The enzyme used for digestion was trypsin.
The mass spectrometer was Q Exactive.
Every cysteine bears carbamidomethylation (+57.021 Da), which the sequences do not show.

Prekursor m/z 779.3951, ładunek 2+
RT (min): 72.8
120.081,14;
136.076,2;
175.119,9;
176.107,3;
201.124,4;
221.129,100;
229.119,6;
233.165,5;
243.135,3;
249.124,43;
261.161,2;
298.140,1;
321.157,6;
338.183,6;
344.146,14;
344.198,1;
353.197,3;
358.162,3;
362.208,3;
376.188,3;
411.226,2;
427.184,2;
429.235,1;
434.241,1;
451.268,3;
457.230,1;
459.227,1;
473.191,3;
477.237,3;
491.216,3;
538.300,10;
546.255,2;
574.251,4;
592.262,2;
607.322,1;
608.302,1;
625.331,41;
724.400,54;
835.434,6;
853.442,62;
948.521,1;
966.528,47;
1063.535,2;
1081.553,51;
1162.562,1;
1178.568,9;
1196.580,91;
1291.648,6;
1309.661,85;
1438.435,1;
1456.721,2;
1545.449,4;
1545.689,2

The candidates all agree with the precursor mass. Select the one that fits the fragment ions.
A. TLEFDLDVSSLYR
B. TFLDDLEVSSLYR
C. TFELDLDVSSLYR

B fits best. The b and y ion matches total 7 for A, 16 for B and 9 for C.

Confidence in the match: 0.99
Peaks accounted for: [(175.12, "y1"), (338.18, "y2"), (451.27, "y3"), (538.30, "y4"), (625.33, "y5"), (724.40, "y6"), (853.44, "y7"), (966.53, "y8"), (1081.55, "y9"), (1196.58, "y10"), (1309.66, "y11"), (1456.72, "y12"), (249.12, "b2"), (362.21, "b3"), (477.24, "b4"), (592.26, "b5"), (321.16, "y2-17"), (434.24, "y3-17"), (607.32, "y5-18"), (608.30, "y5-17"), (835.43, "y7-18"), (948.52, "y8-18"), (1063.54, "y9-18"), (1178.57, "y10-18"), (1291.65, "y11-18"), (344.20, "b3-18"), (459.23, "b4-18"), (574.25, "b5-18"), (221.13, "a2"), (201.12, "SL internal"), (229.12, "LD internal"), (233.17, "FL-28 internal"), (243.14, "LE internal"), (261.16, "FL internal"), (344.15, "LDD internal"), (358.16, "DLE internal"), (376.19, "FLD internal"), (429.24, "LEVS internal"), (457.23, "LDDL internal"), (473.19, "DDLE internal"), (491.22, "FLDD internal"), (120.08, "immonium F"), (136.08, "immonium Y")]